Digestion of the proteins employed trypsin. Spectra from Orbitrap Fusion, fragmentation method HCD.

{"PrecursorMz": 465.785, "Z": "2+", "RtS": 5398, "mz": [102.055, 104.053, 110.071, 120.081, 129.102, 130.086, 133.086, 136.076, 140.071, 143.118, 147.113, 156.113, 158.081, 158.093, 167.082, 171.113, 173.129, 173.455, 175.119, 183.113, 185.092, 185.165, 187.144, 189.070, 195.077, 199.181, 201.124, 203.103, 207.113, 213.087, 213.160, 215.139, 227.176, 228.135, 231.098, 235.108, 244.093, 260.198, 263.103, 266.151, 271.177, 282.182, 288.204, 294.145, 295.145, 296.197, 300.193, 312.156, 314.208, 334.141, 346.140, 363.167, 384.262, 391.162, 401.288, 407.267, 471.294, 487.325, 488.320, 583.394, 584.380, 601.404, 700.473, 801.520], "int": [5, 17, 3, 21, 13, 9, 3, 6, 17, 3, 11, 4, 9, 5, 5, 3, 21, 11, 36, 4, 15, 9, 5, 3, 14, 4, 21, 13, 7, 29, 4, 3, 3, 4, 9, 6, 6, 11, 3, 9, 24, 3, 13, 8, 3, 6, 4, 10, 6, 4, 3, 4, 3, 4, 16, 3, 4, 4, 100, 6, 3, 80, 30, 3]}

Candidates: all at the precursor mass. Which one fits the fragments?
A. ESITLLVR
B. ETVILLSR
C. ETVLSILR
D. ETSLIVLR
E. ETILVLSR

C
Matched ions (b and y): 3 for A, 6 for B, 8 for C, 5 for D and 4 for E.

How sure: 99%
Assignments: 175.119 -> y1 | 288.204 -> y2 | 401.288 -> y3 | 488.320 -> y4 | 601.404 -> y5 | 700.473 -> y6 | 801.520 -> y7 | 231.098 -> b2 | 158.093 -> y1-NH3 | 271.177 -> y2-NH3 | 384.262 -> y3-NH3 | 471.294 -> y4-NH3 | 583.394 -> y5-H2O | 584.380 -> y5-NH3 | 213.087 -> b2-H2O | 312.156 -> b3-H2O | 102.055 -> a1 | 203.103 -> a2 | 173.129 -> int TV-CO | 183.113 -> int TV-H2O | 185.165 -> int VL-CO | 199.181 -> int IL-CO | 201.124 -> int TV | 213.160 -> int VL | 227.176 -> int IL | 282.182 -> int VLS-H2O | 296.197 -> int TVL-H2O | 300.193 -> int VLS | 314.208 -> int TVL